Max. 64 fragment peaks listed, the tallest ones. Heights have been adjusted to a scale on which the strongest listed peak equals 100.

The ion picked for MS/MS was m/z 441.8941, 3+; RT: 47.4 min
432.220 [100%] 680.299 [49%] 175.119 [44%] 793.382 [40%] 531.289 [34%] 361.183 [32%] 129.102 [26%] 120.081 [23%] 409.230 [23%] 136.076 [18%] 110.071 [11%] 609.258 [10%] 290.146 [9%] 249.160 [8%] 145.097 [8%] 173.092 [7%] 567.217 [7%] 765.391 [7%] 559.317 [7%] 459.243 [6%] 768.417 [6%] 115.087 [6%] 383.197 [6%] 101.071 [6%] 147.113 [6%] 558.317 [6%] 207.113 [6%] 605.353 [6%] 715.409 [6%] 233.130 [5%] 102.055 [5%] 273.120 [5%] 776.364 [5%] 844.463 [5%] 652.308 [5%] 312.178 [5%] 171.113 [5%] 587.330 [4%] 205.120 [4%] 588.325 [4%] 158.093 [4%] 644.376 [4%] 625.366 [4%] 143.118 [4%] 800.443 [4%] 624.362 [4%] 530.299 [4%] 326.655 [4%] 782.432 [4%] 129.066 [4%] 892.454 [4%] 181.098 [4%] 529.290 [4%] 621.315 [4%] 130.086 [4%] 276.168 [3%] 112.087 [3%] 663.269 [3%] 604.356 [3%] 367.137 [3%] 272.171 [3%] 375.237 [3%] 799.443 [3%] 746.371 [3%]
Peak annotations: 175.119 -> y1 +R, 290.146 -> y2 +D, 361.183 -> y3 +A, 181.098 -> y3^2, 432.220 -> y4 +A, 531.289 -> y5 +V, 644.376 -> y6 +L, 715.409 -> y7 +A, 609.258 -> b5, 680.299 -> b6 +A, 793.382 -> b7 +L, 892.454 -> b8 +V, 158.093 -> y1-NH3, 273.120 -> y2-NH3, 663.269 -> b6-NH3, 776.364 -> b7-NH3, 652.308 -> a6, 765.391 -> a7, 143.118 -> int VA-CO, 171.113 -> int VA, 367.137 -> int DNH, 102.055 -> immonium E, 110.071 -> immonium H, 112.087 -> immonium R-NH3
Likeliest peptide: LDNHEALVAADR
Confidence in the match: very high, 99%
Modifications: none; Molecular formula: C55H90N18O20; Calculated monoisotopic mass: 1322.6579 Da; Precursor mass error: +2.0 ppm; Intensity explained: 60%; Cleavages seen: 7 of 11; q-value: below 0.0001; Precursor neutral mass: 1322.660 Da

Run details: Enzymatic digestion was performed using trypsin. MS/MS on Orbitrap Exploris 480, fragmentation by HCD.